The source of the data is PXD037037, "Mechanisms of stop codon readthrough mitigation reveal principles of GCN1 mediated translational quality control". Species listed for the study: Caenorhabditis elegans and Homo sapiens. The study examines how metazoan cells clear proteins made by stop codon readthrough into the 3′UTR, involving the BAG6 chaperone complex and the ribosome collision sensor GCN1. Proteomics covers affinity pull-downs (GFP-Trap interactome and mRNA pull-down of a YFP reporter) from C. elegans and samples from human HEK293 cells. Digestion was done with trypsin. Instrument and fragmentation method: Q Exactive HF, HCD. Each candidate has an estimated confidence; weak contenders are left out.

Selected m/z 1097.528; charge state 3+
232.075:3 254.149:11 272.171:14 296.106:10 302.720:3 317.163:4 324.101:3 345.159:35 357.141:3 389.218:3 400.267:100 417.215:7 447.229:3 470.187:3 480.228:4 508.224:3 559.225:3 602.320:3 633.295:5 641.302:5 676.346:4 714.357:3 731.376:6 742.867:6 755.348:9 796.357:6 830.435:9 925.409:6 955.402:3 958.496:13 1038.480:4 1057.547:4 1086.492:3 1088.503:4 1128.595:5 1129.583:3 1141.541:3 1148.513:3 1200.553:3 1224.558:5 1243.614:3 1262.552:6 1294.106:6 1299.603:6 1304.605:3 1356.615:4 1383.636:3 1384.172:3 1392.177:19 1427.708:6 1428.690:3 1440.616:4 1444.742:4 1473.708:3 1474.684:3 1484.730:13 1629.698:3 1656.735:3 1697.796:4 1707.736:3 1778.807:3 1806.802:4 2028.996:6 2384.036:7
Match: IAC[Carbamidomethyl]YPVGSYHNPSFGGVGPSDAVQVESDPRK (very strong)
Explained intensity: 70% | Bonds covered: 16 of 30 | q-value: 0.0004 | Species: Caenorhabditis elegans | Measured neutral mass: 3289.562 Da | Residues the ladder does not order: I1-C3, P5-V6, G7-H10, P12-G16, P19-S20, S27-D28, P29-K31
Fragment ions: 232.075 (internal-AC[Carbamidomethyl]), 254.149 (internal-PVG), 296.106 (internal-C[Carbamidomethyl]Y-CO), 317.163 (a3), 324.101 (internal-C[Carbamidomethyl]Y), 345.159 (b3), 357.141 (internal-GPSD), 400.267 (y3), 417.215 (internal-YPVG), 480.228 (a4), 508.224 (b4), 602.320 (y5), 641.302 (internal-PVGSYH), 714.357 (y13++), 731.376 (y6), 742.867 (y14++), 830.435 (y7), 958.496 (y8), 1057.547 (y9), 1128.595 (y10), 1148.513 (b10), 1243.614 (y11), 1262.552 (b11), 1294.106 (y25++), 1383.636 (y27-NH3++), 1392.177 (y27++), 1427.708 (y13), 1473.708 (y28++), 1484.730 (y14), 1707.736 (b16), 1806.802 (b17), 2028.996 (y20)